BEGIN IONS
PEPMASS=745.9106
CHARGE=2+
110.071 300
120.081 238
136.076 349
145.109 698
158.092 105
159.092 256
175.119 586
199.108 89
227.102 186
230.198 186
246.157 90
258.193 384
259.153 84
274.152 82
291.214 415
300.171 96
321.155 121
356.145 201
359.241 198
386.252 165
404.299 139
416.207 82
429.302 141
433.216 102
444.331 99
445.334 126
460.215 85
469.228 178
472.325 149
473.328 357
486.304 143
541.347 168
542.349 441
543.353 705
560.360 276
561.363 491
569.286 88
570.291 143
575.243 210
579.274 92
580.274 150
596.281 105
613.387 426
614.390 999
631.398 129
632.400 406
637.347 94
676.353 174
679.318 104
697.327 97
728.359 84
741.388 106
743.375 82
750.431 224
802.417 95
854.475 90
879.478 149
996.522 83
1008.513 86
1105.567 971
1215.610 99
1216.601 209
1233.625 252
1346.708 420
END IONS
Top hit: [iTRAQ4plex]-IQPEELWLYR (almost certain, 99%)
Precursor mass error: +1.0 ppm
Explained intensity: 38%
Cleavages seen: 7 of 9
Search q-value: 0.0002
Protein: Phospholipid phosphatase 5 (Plpp5, Q3UMZ3)
Protein's organism: Mus musculus
Neutral mass: 1489.807 Da
Peaks accounted for: 175.12 is y1 +R; 637.35 is y4 +WLY; 750.43 is y5 +L; 879.48 is y6 +E; 1008.51 is y7 +E; 1105.57 is y8 +P; 1233.63 is y9 +Q; 258.19 is b1 +[iTRAQ4plex]-I; 386.25 is b2 +Q; 741.39 is b5 +PEE; 854.48 is b6 +L; 158.09 is y1-NH3; 321.16 is y2-NH3; 1215.61 is y9-H2O; 1216.60 is y9-NH3; 230.20 is a1; 356.15 is internal PEE; 469.23 is internal PEEL; 136.08 is imm. Y; 159.09 is imm. W; 145.11 is cleaved tag

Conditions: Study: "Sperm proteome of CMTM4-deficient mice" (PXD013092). The biological source of the sample is Mus musculus. Sample conditions: material: sperm; itraq mix: Cmtm4 knockout and wild type. Protein cleavage by trypsin. Run on Q Exactive.